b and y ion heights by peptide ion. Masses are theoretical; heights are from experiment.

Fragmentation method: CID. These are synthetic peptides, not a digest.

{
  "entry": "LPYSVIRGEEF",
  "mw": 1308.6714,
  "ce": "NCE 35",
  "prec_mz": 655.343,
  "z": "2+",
  "mz": [211.144, 295.129, 319.151, 374.207, 415.250, 424.171, 425.227, 461.239, 468.743, 481.193, 508.282, 550.275, 560.308, 572.803, 598.801, 637.294, 673.392, 750.378, 829.493, 849.446, 886.515, 936.479, 1015.557, 1099.542, 1144.600, 1196.595],
  "intensity": [53, 30, 3, 68, 21, 3, 7, 39, 2, 28, 42, 121, 103, 572, 999, 220, 33, 395, 142, 148, 12, 348, 143, 312, 58, 48],
  "annotation": ["b2+", "y2+", "y5++", "b3+", "b7++", "y3+", "y7++", "b4+", "y8++", "y4+", "b9++", "y9++", "b5+", "b10++", "y10++", "y5+", "b6+", "y6+", "b7+", "y7+", "b8+", "y8+", "b9+", "y9+", "b10+", "y10+"]
}

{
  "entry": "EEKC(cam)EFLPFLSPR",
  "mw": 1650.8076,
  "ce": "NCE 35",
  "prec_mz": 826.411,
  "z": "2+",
  "mz": [259.092, 272.172, 359.204, 387.187, 412.168, 415.250, 468.710, 472.288, 517.237, 547.218, 553.306, 590.771, 619.356, 633.321, 647.313, 676.261, 697.368, 716.409, 739.355, 761.890, 829.493, 936.413, 976.561, 1033.466, 1105.604, 1180.534, 1265.635, 1293.618, 1380.650, 1393.730, 1477.703, 1522.772],
  "intensity": [1, 38, 136, 11, 5, 1, 3, 39, 7, 48, 2, 1, 43, 14, 7, 42, 375, 999, 5, 227, 97, 181, 197, 16, 196, 18, 297, 75, 42, 9, 3, 1],
  "annotation": ["b2+", "y2+", "y3+", "b3+", "b6++", "y7++", "b7++", "y4+", "b8++", "b4+", "y9++", "b9++", "y5+", "y10++", "b10++", "b5+", "y11++", "y6+", "b12++", "y12++", "y7+", "b7+", "y8+", "b8+", "y9+", "b9+", "y10+", "b10+", "b11+", "y11+", "b12+", "y12+"]
}

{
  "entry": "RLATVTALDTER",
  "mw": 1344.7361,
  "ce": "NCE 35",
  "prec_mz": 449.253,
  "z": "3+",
  "mz": [171.118, 175.119, 203.108, 260.622, 270.192, 271.176, 304.162, 317.164, 321.700, 352.682, 357.219, 403.206, 405.209, 413.761, 442.277, 471.274, 503.264, 520.236, 538.783, 541.346, 586.320, 595.325, 633.320, 642.393, 704.357, 713.430, 805.405, 826.515, 941.541],
  "intensity": [9, 10, 4, 12, 2, 6, 57, 137, 100, 69, 293, 172, 262, 999, 82, 158, 66, 688, 1, 205, 32, 4, 320, 130, 95, 317, 21, 5, 1],
  "annotation": ["b3++", "y1+", "y3++", "y4++", "b2+", "b5++", "y2+", "y5++", "b6++", "y6++", "b7++", "y7++", "y3+", "b8++", "b4+", "b9++", "y9++", "y4+", "y10++", "b5+", "b11++", "y11++", "y5+", "b6+", "y6+", "b7+", "y7+", "b8+", "b9+"]
}

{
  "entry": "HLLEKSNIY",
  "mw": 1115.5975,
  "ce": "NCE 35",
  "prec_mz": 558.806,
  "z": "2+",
  "mz": [182.081, 247.142, 251.150, 295.165, 311.190, 312.671, 354.706, 364.234, 377.193, 409.208, 411.727, 468.269, 490.277, 493.277, 496.240, 621.372, 624.335, 708.404, 753.378, 822.447, 866.462, 935.531, 979.546],
  "intensity": [74, 11, 673, 59, 13, 8, 8, 114, 57, 11, 66, 560, 9, 312, 38, 87, 74, 25, 192, 87, 999, 97, 187],
  "annotation": ["y1+", "b4++", "b2+", "y2+", "b5++", "y5++", "b6++", "b3+", "y6++", "y3+", "b7++", "b8++", "y8++", "b4+", "y4+", "b5+", "y5+", "b6+", "y6+", "b7+", "y7+", "b8+", "y8+"]
}

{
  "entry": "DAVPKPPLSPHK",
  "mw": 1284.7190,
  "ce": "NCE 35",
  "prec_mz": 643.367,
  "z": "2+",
  "mz": [187.071, 284.172, 286.140, 339.700, 353.200, 381.224, 383.193, 388.227, 452.274, 453.258, 468.257, 500.801, 511.287, 550.335, 570.314, 581.341, 585.853, 608.340, 678.393, 705.393, 775.446, 818.477, 903.541, 905.509, 1000.594, 1002.562, 1099.662, 1139.621, 1170.699],
  "intensity": [23, 20, 55, 7, 1, 60, 11, 173, 25, 4, 32, 951, 16, 136, 153, 9, 319, 28, 33, 1, 999, 22, 34, 75, 613, 40, 6, 34, 1],
  "annotation": ["b2+", "y2+", "b3+", "y6++", "b7++", "y3+", "b4+", "y7++", "y8++", "b9++", "y4+", "y9++", "b5+", "y10++", "b11++", "y5+", "y11++", "b6+", "y6+", "b7+", "y7+", "b8+", "y8+", "b9+", "y9+", "b10+", "y10+", "b11+", "y11+"]
}

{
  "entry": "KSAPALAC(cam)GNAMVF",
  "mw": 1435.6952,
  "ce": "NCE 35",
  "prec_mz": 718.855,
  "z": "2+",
  "mz": [216.134, 265.155, 287.171, 320.195, 384.224, 396.195, 400.210, 455.261, 467.232, 521.261, 568.345, 581.275, 586.781, 636.315, 638.297, 639.382, 798.327, 799.413, 856.435, 869.364, 970.477, 982.448, 1041.515, 1053.486, 1150.538, 1172.555, 1221.575, 1271.624, 1308.608],
  "intensity": [4, 81, 47, 7, 14, 19, 12, 35, 14, 30, 175, 15, 156, 999, 69, 214, 133, 90, 14, 144, 37, 52, 96, 4, 86, 258, 16, 21, 24],
  "annotation": ["b2+", "y2+", "b3+", "b7++", "b4+", "y3+", "b8++", "b5+", "y4+", "b11++", "b6+", "y5+", "b12++", "b13++", "y6+", "b7+", "y7+", "b8+", "b9+", "y8+", "b10+", "y9+", "b11+", "y10+", "y11+", "b12+", "y12+", "b13+", "y13+"]
}